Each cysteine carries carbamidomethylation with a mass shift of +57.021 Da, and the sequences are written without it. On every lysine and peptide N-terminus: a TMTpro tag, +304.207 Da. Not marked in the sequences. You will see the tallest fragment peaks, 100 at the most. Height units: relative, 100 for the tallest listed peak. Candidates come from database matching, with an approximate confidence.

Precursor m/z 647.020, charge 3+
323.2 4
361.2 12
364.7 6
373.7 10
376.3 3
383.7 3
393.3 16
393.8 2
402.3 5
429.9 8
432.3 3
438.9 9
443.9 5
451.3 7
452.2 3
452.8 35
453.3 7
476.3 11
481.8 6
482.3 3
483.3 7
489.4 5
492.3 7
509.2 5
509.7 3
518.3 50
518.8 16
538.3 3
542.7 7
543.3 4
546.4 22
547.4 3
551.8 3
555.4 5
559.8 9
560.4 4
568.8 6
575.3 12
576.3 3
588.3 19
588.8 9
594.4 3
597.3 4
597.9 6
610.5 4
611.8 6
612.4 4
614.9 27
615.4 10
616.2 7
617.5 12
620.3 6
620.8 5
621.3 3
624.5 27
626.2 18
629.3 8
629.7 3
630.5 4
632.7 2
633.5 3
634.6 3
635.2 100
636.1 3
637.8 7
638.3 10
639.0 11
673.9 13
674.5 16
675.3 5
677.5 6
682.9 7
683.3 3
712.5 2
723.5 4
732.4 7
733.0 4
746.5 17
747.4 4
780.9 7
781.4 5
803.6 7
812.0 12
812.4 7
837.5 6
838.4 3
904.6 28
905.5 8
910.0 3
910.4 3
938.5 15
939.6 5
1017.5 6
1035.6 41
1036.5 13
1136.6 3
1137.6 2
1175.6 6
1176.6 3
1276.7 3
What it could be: {"AIGVTGTPTYVVDGER": "confident"}
Elemental formula: C79[13C]7H140N20[15N]2O28 | Share of listed intensity explained: 46% | Bonds covered: 12 of 15 | Protein's organism: Streptomyces formicae | Precursor neutral mass: 1938.038 Da | Residues whose order the peaks leave open: V4-T5, G14-R16
Fragment annotation:
- y3, 361.2
- y4, 476.3
- y5, 575.3
- y6, 674.5
- y7, 837.5
- y8, 938.5
- y9, 1035.6
- y9^2+, 518.3
- y10, 1136.6
- y10^2+, 568.8
- y11^2+, 597.3
- b1, 376.3
- b2, 489.4
- b3, 546.4
- b5, 746.5
- b6, 803.6
- b7, 904.6
- b7^2+, 452.8
- y10-H2O^2+, 559.8
- y11-H2O^2+, 588.3
- y12-H2O^2+, 639.0
- b10-H2O^2+, 624.5
- b11-H2O^2+, 673.9
- a4, 617.5
- b3 isotope, 547.4
- y5 isotope, 576.3
- y6 isotope, 675.3
- b5 isotope, 747.4
- y7 isotope, 838.4
- b7 isotope, 905.5
- y8 isotope, 939.6
- y9 isotope, 1036.5
- y10 isotope, 1137.6

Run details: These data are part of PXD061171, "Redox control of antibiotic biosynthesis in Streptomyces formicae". Material from Streptomyces formicae was analysed. Recorded for this sample: material: whole-cell biomass; medium: SFM agar; time: 5 days growth. Digestion enzyme: trypsin. The measurements used Orbitrap Eclipse as the mass spectrometer and CID for fragmentation. The fragment scans are low resolution (about ±0.5 m/z).